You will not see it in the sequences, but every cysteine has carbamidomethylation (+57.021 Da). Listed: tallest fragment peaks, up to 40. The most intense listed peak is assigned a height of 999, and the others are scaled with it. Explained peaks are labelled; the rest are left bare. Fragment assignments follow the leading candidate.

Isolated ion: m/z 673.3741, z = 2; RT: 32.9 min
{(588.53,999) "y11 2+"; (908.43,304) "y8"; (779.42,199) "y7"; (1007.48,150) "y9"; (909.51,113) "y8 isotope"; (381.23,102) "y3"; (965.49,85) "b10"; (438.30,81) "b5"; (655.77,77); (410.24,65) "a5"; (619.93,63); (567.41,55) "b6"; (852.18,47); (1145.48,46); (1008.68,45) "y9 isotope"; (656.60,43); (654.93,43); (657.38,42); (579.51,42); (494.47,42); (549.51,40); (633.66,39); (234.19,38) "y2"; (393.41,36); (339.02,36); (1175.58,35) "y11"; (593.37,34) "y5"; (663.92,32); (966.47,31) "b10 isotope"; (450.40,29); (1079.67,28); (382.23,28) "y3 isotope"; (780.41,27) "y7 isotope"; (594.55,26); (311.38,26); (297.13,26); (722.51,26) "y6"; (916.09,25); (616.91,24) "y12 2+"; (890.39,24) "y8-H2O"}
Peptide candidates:
  LGPAVEGEVLFSK (confidence 0.99)
Chemical formula: C62H100N14O19; Theoretical neutral mass: 1344.7289 Da; Explained intensity: 76%; Bond coverage: 9 of 12; Protein: methionine--tRNA ligase (Tb10.70.6470, Q38C91); Residues: 752-764; Taxon: Trypanosoma brucei; Order not shown by the fragments: P3-A4, V9-L10, S12-K13

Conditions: Organism: Trypanosoma brucei. Conditions of this sample: material: cell lysate; treatment: affinity pull-down with TbUMSBP2 bait; extract: high-salt eluate, SDS-PAGE gel band, tryptic digest. The digestion used trypsin. The measurements used LTQ Orbitrap as the mass spectrometer and CID for fragmentation. Low-resolution MS/MS; allow 0.5 m/z on fragment masses.